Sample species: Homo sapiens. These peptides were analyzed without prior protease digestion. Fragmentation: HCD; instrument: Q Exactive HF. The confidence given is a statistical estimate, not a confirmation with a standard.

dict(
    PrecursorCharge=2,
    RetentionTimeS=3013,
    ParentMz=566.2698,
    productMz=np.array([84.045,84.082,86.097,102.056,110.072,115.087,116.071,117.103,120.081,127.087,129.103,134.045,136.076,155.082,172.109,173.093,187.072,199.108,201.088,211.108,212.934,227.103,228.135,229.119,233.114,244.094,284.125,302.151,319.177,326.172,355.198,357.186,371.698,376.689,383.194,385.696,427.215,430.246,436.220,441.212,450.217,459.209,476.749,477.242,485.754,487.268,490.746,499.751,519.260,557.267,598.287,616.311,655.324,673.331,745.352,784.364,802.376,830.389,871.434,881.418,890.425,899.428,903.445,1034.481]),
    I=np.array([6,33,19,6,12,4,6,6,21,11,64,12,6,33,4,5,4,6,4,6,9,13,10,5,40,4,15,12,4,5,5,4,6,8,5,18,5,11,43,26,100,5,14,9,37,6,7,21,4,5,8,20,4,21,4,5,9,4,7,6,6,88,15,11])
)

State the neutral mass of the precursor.
1130.525 Da, the result of (m/z minus 1.00728) times 2.

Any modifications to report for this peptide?
No, none.

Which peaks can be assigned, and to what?
134.045: y1 +D
233.114: y2 +V
459.209: y4 +PE
830.389: y8
1034.481: y10 +GF
155.082: b2 +PG
302.151: b3 +F
430.246: b4 +K
487.268: b5 +G
616.311: b6 +E
673.331: b7 +G
385.696: b8^2 +P
899.428: b9 +E
450.217: b9^2
499.751: b10^2 +V
655.324: b7-18
376.689: b8-18^2
881.418: b9-18
441.212: b9-18^2
490.746: b10-18^2
127.087: a2
871.434: a9
557.267: prec-18^2
187.072: internal-GE
199.108: internal-PE-28
211.108: internal-EV-18
227.103: internal-PE
229.119: internal-EV
244.094: internal-GEG
284.125: internal-EGP
326.172: internal-PEV
383.194: internal-GPEV
84.045: immonium E-18
84.082: immonium K-17
102.056: immonium E
120.081: immonium F

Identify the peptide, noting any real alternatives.
  PGFKGEGPEVD (0.99)

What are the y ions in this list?
y1, y2, y4, y8 and y10.

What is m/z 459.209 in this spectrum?
The peak at m/z 459.209 belongs to y4, i.e. the last 4 residues (PEVD), charge 1+.

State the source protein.
Neuroblast differentiation-associated protein AHNAK (AHNAK, Q09666), residues 1393 to 1403.